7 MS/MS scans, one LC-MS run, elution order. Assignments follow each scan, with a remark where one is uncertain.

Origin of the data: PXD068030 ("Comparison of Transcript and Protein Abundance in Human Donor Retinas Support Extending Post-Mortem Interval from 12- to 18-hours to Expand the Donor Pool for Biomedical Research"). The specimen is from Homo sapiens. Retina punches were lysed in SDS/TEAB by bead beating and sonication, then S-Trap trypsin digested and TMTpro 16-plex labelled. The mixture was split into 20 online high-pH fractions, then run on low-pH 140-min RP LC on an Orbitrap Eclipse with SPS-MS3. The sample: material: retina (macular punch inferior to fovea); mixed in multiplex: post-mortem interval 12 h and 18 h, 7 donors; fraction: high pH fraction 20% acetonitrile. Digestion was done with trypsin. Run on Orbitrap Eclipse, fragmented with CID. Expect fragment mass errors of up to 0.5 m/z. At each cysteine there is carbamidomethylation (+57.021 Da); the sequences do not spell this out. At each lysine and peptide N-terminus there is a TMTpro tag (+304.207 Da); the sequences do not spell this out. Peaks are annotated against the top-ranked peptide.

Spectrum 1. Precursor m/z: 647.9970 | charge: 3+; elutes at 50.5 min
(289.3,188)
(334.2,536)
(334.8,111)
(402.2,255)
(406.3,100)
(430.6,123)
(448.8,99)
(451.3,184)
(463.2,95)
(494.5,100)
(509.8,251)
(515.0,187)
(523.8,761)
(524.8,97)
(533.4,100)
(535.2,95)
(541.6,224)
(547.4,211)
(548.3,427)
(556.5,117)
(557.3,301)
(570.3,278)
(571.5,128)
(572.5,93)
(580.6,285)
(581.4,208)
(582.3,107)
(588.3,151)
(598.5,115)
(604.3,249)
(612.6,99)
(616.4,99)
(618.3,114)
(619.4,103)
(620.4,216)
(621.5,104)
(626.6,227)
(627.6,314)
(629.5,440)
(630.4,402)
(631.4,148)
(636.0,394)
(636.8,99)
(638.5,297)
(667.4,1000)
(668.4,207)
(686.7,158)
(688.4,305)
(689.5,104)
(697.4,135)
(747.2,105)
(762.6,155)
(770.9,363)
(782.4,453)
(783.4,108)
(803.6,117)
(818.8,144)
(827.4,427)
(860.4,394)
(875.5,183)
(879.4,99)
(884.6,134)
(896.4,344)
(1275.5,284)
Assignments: {"y6": 667.4, "b7++": 523.8, "y6++": 334.2, "y7": 782.4, "b9-H2O++": 629.5, "b13++": 827.4, "b6": 860.4, "b12++": 770.9, "y8": 896.4, "y11++": 627.6, "b4": 688.4, "b9++": 638.5, "b9": 1275.5, "y5": 570.3, "y3": 402.2, "y6 isotope": 668.4, "y2": 289.3, "b7-H2O++": 515.0, "b14-H2O++": 875.5, "b14++": 884.6, "y5 isotope": 571.5, "b5": 803.6, "y7 isotope": 783.4, "b4 isotope": 689.5, "b1": 406.3, "y8++": 448.8, "y8-NH3": 879.4, "b2": 463.2}
Candidate peptides:
  TGPQN(+0.98)GWNDPPALNR (95%)
Elemental formula: C78[13C]7H129N23[15N]2O27
Calculated mass: 1940.9665 Da
Taxon: Homo sapiens

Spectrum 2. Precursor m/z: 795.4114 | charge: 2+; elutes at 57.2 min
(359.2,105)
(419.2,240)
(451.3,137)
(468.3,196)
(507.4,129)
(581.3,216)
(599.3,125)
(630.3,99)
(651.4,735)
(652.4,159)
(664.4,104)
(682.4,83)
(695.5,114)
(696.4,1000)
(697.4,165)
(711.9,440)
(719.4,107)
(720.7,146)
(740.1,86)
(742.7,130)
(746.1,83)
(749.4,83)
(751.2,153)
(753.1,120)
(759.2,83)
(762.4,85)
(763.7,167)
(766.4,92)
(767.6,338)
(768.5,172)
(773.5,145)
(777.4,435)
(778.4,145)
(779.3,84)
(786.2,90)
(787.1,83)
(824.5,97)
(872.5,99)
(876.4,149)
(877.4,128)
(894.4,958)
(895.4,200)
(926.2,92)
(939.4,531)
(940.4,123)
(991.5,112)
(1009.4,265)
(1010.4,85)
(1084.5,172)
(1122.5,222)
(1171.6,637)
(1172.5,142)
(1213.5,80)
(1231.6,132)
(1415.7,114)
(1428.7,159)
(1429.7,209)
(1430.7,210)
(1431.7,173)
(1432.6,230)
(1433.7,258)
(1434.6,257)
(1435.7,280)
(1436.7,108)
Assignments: {"b3": 696.4, "y7": 894.4, "y5": 651.4, "b5": 939.4, "y8": 1009.4, "y9": 1122.5, "b2": 581.3, "y7 isotope": 895.4, "b1": 468.3, "b6-H2O": 1084.5, "b3 isotope": 697.4, "y5 isotope": 652.4, "y7-H2O": 876.4, "b7": 1231.6, "b5 isotope": 940.4, "b9": 1415.7, "y8-H2O": 991.5, "y3": 359.2, "b4": 824.5, "y6": 766.4, "prec-H2O++": 786.2, "y8 isotope": 1010.4, "b7-H2O": 1213.5}
Candidate peptides:
  YLN(+0.98)QDYEALR (99%)
Elemental formula: C65[13C]7H109N15[15N]2O23
Calculated mass: 1588.8058 Da
Taxon: Homo sapiens

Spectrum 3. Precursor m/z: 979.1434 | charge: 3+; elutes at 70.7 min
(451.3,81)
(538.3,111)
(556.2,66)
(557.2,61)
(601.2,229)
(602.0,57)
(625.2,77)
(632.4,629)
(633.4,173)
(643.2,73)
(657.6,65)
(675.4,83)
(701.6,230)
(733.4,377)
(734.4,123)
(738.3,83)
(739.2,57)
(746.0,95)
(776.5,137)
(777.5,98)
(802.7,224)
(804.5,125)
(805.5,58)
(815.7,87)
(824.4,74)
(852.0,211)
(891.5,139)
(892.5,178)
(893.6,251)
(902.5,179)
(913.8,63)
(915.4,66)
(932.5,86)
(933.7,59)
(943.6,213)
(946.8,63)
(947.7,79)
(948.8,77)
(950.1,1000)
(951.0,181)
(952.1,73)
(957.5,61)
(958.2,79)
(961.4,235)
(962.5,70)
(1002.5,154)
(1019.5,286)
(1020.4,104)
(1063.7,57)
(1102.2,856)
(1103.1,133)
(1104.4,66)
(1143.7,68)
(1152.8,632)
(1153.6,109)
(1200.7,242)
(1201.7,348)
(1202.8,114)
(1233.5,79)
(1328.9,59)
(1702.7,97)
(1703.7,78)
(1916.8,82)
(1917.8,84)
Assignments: {"b15-H2O++": 950.1, "b18++": 1102.2, "b19++": 1152.8, "y6": 632.4, "y7": 733.4, "y10": 1019.5, "b14-H2O++": 893.6, "b12++": 802.7, "b13++": 852.0, "b5": 902.5, "y6 isotope": 633.4, "b16++ or y10-NH3": 1002.5, "y8": 804.5, "y7 isotope": 734.4, "y10 isotope": 1020.4, "b13": 1702.7, "b11++": 746.0, "y9": 932.5, "b15 isotope": 1917.8, "b15": 1916.8, "y12": 1233.5, "b13 isotope": 1703.7, "b19-H2O++": 1143.7, "y9-NH3": 915.4, "y9 isotope": 933.7, "y8 isotope": 805.5}
Candidate peptides:
  ASFYEDGGDEDIVTISQATPSSVSR (90%)
Elemental formula: C119[13C]7H196N30[15N]2O48
Calculated mass: 2934.4055 Da
Taxon: Homo sapiens

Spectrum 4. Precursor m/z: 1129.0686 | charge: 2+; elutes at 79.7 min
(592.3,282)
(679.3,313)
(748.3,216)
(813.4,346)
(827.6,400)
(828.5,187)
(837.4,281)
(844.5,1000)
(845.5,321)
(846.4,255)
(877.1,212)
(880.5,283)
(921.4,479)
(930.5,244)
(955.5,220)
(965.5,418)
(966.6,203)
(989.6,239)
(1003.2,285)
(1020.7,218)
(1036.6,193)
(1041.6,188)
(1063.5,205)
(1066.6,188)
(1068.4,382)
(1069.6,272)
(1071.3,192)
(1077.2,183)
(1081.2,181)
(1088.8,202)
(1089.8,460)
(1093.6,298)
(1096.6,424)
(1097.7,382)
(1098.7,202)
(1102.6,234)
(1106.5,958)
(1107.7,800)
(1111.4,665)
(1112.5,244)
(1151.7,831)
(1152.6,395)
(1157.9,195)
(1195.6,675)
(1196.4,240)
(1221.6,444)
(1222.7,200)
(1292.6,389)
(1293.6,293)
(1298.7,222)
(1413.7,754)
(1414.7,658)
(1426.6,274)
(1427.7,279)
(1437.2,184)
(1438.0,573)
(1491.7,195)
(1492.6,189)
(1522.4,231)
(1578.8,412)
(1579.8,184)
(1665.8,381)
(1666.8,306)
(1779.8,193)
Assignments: {"y7": 844.5, "y9": 1106.5, "b9": 1151.7, "y9 isotope": 1107.7, "b11": 1413.7, "b11 isotope": 1414.7, "y10": 1221.6, "b7": 965.5, "y14": 1578.8, "b9 isotope": 1152.6, "y11": 1292.6, "y15": 1665.8, "y7 isotope": 845.5, "b4": 679.3, "y15 isotope": 1666.8, "y11 isotope": 1293.6, "b3": 592.3, "b6": 837.4, "b10": 1298.7, "b5-H2O": 748.3, "b7 isotope": 966.6, "y10 isotope": 1222.7, "y13": 1491.7, "b8": 1036.6, "y13 isotope": 1492.6, "y14 isotope": 1579.8}
Candidate peptides:
  SSLSSAQADFN(+0.98)QLAELDR (95%)
Elemental formula: C89[13C]7H154N24[15N]2O36
Calculated mass: 2256.1195 Da
Taxon: Homo sapiens

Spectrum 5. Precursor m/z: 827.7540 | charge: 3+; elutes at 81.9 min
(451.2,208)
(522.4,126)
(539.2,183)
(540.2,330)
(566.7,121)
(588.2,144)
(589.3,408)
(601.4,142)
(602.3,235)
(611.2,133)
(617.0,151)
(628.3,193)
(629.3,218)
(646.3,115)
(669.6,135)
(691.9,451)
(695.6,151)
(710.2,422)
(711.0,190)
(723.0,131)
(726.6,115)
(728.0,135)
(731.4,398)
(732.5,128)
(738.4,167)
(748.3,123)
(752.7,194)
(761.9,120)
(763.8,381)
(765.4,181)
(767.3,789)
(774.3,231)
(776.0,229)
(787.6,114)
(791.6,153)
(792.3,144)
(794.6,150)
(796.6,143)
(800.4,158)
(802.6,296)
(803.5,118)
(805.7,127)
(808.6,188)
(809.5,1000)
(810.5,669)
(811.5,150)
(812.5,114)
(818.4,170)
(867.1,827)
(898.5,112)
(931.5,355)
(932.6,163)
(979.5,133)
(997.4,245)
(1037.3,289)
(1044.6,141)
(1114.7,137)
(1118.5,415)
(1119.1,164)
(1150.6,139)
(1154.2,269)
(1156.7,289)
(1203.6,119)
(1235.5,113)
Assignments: {"b13-H2O++": 867.1, "b17++": 1118.5, "y6": 731.4, "y8": 931.5, "b6": 1037.3, "b18++": 1154.2, "y5": 602.3, "b11++": 776.0, "y8 isotope": 932.6, "y9": 1044.6, "b7": 1150.6, "y13++": 723.0, "y6 isotope": 732.5}
Candidate peptides:
  WNTDN(+0.98)TLGTEITVEDQLAR (55%)
  WN(+0.98)TDNTLGTEITVEDQLAR (15%)
  something unlisted (30%)
Positional isomers that this scan does not fully resolve.

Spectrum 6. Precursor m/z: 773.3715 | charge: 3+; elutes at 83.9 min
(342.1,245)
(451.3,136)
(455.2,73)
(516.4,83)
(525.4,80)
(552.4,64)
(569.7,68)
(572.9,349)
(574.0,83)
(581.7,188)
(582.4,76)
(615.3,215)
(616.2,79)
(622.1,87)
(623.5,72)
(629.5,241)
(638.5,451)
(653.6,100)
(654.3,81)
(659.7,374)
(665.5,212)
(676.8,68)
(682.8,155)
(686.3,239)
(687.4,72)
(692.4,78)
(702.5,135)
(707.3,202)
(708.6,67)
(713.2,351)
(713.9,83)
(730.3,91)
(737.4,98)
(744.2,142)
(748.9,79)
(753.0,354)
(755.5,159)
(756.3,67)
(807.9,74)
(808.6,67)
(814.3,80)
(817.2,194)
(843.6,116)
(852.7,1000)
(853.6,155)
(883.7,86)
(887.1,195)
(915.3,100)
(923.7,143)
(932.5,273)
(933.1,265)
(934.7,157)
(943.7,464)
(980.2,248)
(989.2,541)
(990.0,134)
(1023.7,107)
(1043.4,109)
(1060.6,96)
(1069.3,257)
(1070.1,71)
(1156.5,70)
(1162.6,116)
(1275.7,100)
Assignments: {"b13++": 852.7, "b15++": 989.2, "b9++": 638.5, "b11++": 753.0, "b8-H2O++": 572.9, "b14++": 932.5, "b16++": 1069.3, "b15-H2O++": 980.2, "y2": 342.1, "b9-H2O++": 629.5, "y5": 686.3, "y4": 615.3, "b12++": 817.2, "b8++": 581.7, "b14-H2O++": 923.7, "b10++": 702.5, "b13-H2O++": 843.6, "b8": 1162.6, "y8": 1043.4, "y7": 915.3, "b9": 1275.7, "y6": 814.3, "y4 isotope": 616.2, "b12-H2O++": 807.9, "y3": 455.2, "y5 isotope": 687.4, "y9": 1156.5}
Candidate peptides:
  LENEGDSLLQTQACLCY (90%)
Elemental formula: C91[13C]7H157N23[15N]2O35S2
Calculated mass: 2317.0891 Da
Taxon: Homo sapiens

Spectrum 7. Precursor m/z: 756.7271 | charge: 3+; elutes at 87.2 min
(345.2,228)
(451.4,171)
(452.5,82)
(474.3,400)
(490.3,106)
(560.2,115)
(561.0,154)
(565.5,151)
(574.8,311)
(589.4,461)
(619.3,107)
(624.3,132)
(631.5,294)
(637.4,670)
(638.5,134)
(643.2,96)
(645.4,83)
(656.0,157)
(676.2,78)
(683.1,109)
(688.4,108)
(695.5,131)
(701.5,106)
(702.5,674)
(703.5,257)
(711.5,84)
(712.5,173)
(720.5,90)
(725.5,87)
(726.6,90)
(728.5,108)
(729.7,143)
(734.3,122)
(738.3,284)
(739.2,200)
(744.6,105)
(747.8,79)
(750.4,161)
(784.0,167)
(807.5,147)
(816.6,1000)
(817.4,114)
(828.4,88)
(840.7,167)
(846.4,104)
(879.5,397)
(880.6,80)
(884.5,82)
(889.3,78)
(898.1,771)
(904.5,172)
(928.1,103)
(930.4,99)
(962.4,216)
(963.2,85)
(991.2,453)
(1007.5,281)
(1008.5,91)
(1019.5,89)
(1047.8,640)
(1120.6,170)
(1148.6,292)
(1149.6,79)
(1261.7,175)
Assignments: {"b12++": 816.6, "b13++": 898.1, "b4": 702.5, "y5": 637.4, "b16++": 1047.8, "b3": 589.4, "b15++": 991.2, "y4": 474.3, "y7": 879.5, "b8++": 574.8, "b9++": 631.5, "b8": 1148.6, "y8": 1007.5, "b4 isotope": 703.5, "y3": 345.2, "b14++": 962.4, "b9": 1261.7, "b6": 904.5, "y9": 1120.6, "y14++": 840.7, "y13++": 784.0, "y6": 750.4, "y9++": 561.0, "b12-H2O++": 807.5, "y5 isotope": 638.5, "b10++": 695.5, "y11++": 683.1, "b2": 490.3, "y8 isotope": 1008.5, "y12++": 726.6, "b7": 1019.5, "y7 isotope": 880.6, "b8 isotope": 1149.6}
Candidate peptides:
  GQVLN(+0.98)SDELQELYEGLR (98%)
Elemental formula: C92[13C]7H159N23[15N]2O35
Calculated mass: 2267.1606 Da
Taxon: Homo sapiens